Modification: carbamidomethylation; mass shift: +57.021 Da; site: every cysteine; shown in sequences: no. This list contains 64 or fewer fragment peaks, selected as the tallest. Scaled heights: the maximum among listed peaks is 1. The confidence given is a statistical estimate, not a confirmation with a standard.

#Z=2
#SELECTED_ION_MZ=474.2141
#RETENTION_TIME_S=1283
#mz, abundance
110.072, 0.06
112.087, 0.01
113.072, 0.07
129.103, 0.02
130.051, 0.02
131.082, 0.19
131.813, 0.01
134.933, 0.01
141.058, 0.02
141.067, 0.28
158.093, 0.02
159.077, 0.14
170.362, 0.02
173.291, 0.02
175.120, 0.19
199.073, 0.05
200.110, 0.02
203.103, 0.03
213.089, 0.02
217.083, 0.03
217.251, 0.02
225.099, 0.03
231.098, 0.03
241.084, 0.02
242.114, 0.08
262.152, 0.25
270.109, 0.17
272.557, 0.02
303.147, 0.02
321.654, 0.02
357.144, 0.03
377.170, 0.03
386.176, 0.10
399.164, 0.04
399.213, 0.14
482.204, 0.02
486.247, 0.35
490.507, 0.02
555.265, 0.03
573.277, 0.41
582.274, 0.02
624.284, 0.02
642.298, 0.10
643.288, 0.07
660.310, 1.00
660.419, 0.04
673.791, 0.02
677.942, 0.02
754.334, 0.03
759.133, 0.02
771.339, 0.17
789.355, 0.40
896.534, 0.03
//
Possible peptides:
#1 GTESSSHSR - 0.99
Modified residues: none; Mass error: +3.4 ppm; Intensity explained: 87%; Bonds covered: 7 of 8; From protein: Dickkopf-like protein 1 (DKKL1, Q9UK85); Organism: Homo sapiens
Fragment annotation:
* 110.072 = imm(H)
* 112.087 = imm(R-NH3)
* 131.082 = a2
* 141.067 = b2-H2O
* 158.093 = y1-NH3
* 159.077 = b2
* 175.120 = y1
* 199.073 = int. ES-H2O
* 203.103 = int. TE-CO
* 213.089 = int. TE-H2O
* 217.083 = int. ES
* 225.099 = int. SH
* 231.098 = int. TE
* 262.152 = y2
* 270.109 = b3-H2O
* 321.654 = y6-H2O++
* 357.144 = b4-H2O
* 386.176 = y7-H2O++
* 399.164 = int. SSSH
* 399.213 = y3
* 486.247 = y4
* 555.265 = y5-H2O
* 573.277 = y5
* 642.298 = y6-H2O
* 643.288 = y6-NH3
* 660.310 = y6
* 771.339 = y7-H2O
* 789.355 = y7

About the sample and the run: Source organism: Homo sapiens. These are HCD spectra.